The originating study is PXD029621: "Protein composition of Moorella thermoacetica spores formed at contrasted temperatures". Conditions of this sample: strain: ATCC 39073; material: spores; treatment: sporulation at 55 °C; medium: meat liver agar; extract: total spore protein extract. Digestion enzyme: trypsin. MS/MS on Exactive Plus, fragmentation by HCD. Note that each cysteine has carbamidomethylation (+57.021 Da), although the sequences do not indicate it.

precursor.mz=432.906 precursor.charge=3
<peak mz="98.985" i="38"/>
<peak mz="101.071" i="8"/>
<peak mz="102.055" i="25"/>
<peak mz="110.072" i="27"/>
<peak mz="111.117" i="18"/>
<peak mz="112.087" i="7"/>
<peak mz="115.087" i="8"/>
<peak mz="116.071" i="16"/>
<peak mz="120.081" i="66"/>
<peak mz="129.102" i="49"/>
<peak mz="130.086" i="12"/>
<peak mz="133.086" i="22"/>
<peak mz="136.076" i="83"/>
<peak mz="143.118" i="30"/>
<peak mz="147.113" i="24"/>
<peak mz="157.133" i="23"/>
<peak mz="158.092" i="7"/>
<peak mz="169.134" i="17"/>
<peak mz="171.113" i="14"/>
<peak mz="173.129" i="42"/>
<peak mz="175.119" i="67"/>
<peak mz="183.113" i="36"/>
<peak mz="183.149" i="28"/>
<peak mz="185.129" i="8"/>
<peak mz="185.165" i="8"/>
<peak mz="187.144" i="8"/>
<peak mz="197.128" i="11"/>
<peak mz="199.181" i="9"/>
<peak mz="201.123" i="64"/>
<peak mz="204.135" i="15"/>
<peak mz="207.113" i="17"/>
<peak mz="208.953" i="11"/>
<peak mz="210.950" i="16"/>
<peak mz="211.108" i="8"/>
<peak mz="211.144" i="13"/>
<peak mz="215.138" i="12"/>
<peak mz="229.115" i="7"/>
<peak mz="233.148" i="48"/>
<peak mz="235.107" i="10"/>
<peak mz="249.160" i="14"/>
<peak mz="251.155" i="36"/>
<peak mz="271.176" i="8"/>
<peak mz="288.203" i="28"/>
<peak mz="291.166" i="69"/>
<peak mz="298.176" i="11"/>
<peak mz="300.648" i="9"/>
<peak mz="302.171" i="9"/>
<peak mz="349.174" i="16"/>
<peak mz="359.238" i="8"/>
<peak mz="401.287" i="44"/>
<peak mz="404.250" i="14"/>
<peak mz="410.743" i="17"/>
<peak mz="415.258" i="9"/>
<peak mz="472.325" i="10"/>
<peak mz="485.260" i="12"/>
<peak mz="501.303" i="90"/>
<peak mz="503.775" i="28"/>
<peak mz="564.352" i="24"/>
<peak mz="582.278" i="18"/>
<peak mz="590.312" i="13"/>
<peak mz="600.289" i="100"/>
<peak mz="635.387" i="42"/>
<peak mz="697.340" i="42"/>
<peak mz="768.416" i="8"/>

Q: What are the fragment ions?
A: 147.113 y1, 204.135 y2, 291.166 y3, 404.250 y4, 501.303 y5, 251.155 y5++, 485.260 b4, 600.289 b5, 300.648 b5++, 697.340 b6, 349.174 b6++, 503.775 b9++, 129.102 y1-H2O, 130.086 y1-NH3, 582.278 b5-H2O, 298.176 internal-PIS, 112.087 imm R-NH3

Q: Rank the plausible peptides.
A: ARWADPVPISGK
ID confidence: almost certain

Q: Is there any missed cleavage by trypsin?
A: 1 missed, following R2.

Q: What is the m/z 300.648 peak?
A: At m/z 300.648: b5++, corresponding to the first 5 residues (ARWAD), charge 2+.

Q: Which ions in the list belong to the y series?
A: y1, y2, y3, y4 and y5.

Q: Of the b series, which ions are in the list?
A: b4, b5, b6 and b9.